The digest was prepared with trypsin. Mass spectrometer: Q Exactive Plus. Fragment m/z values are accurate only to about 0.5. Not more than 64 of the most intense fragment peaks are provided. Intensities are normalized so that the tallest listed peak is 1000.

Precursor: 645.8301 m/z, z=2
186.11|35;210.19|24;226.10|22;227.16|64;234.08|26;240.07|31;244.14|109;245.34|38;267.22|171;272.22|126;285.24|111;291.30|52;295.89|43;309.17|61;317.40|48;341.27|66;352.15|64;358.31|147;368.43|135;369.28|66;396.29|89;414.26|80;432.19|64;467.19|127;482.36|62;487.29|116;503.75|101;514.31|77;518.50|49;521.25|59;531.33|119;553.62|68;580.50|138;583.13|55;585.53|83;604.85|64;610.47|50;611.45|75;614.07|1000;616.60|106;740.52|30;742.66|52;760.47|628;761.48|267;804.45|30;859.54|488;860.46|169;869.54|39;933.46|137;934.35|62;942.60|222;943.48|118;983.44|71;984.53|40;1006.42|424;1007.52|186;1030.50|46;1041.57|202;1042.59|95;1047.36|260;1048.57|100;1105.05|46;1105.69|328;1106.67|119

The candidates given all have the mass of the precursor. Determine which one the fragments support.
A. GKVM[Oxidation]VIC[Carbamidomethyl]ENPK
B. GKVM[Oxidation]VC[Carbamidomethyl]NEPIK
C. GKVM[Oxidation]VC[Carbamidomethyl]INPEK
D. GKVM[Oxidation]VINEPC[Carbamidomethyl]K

Candidate A. The matched b and y ions number 17 for A, 11 for B, 12 for C and 11 for D.

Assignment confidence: 99%
Fragment ions:
| m/z | ion |
|---|---|
| 186.11 | b2+ |
| 226.10 | y2-H2O+ |
| 227.16 | y2-NH3+ |
| 244.14 | y2+ |
| 267.22 | b3-H2O+ |
| 285.24 | b3+ |
| 341.27 | y3-NH3+ |
| 358.31 | y3+ |
| 414.26 | b4-H2O+ |
| 432.19 | b4+ |
| 487.29 | y4+ |
| 503.75 | y8++ |
| 514.31 | b5-NH3+ |
| 531.33 | b5+ |
| 760.47 | y6+ |
| 761.48 | y6+ iso1 |
| 804.45 | b7+ |
| 859.54 | y7+ |
| 860.46 | y7+ iso1 |
| 933.46 | b8+ |
| 934.35 | b8+ iso1 |
| 1006.42 | y8+ |
| 1007.52 | y8+ iso1 |
| 1030.50 | b9-NH3+ |
| 1047.36 | b9+ |
| 1105.69 | y9+ |
| 1106.67 | y9+ iso1 |